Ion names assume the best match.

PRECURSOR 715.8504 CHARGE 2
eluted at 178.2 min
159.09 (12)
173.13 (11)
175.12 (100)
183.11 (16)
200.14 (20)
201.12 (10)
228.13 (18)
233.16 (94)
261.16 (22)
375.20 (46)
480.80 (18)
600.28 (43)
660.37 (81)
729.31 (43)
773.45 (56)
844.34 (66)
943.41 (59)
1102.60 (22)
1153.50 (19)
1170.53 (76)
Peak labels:
| m/z | ion |
|---|---|
| 175.12 | y1 +R |
| 600.28 | y4 +FYD |
| 729.31 | y5 +E |
| 844.34 | y6 +D |
| 943.41 | y7 +V |
| 1170.53 | y9 +NL |
| 261.16 | b2 +FI |
| 375.20 | b3 +N |
| 1153.50 | y9-NH3 |
| 233.16 | a2 |
| 200.14 | IN-CO internal |
| 228.13 | IN internal |
Peptide: FINLVDEFYDR
Confidence in the match: 99%
Calculated mass: 1429.6878 Da
Matched intensity: 73%
Species: Pseudomonas aeruginosa
Precursor neutral mass: 1429.686 Da
Order not shown by the fragments: F1-I2, F8-D10

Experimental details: The sample derives from Pseudomonas aeruginosa PAO1. Recorded for this sample: material: cells; medium: M9 minimal medium; time: 16 h (mid-log phase). Protease used: trypsin. Spectrometer: Q Exactive.